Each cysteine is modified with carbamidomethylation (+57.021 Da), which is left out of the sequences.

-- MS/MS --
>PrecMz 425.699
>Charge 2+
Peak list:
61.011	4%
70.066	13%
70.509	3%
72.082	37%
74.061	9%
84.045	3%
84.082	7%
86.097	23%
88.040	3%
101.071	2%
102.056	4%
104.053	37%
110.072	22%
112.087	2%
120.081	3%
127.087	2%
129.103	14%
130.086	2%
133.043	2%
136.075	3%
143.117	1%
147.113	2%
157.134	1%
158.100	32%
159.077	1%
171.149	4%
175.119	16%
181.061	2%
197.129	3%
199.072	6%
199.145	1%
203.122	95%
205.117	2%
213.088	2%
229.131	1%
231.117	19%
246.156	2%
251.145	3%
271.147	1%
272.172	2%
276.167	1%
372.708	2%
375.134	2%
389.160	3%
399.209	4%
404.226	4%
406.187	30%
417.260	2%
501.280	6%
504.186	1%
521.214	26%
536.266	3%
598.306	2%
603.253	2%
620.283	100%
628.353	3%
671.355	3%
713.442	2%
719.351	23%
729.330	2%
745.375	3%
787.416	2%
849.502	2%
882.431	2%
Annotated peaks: y1 +R = 175.12, y2 +A = 246.16, y3 +C = 406.19, y4 +D = 521.21, y5 +V = 620.28, y6 +V = 719.35, b2 +MV = 231.12, y2-NH3 = 229.13, y3-NH3 = 389.16, y4-NH3 = 504.19, y5-NH3 = 603.25, a2 = 203.12, internal VV-CO = 171.15, internal VV = 199.15, internal VDC = 375.13, immonium V = 72.08, immonium D = 88.04, immonium M = 104.05, immonium R-NH3 = 112.09, immonium C(cam) = 133.04
Best hit: MVVDCAR
P(correct): 99%
PTMs: only the fixed ones
Matched intensity: 65%
Observed mass: 849.383 Da
Residues the ladder does not order: none

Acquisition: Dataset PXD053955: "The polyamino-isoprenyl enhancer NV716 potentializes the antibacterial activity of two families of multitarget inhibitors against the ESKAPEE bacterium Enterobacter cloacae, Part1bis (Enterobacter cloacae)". The origin of the sample is Enterobacter cloacae. Sample conditions: strain: ATCC 23355; material: cell lysate; extract: streptavidin enrichment of click-labelled proteins. The protease used was trypsin. Tandem mass spectra were obtained on Q Exactive Plus. Processing: isotope clusters collapsed and converted to charge 1; other peaks left as measured.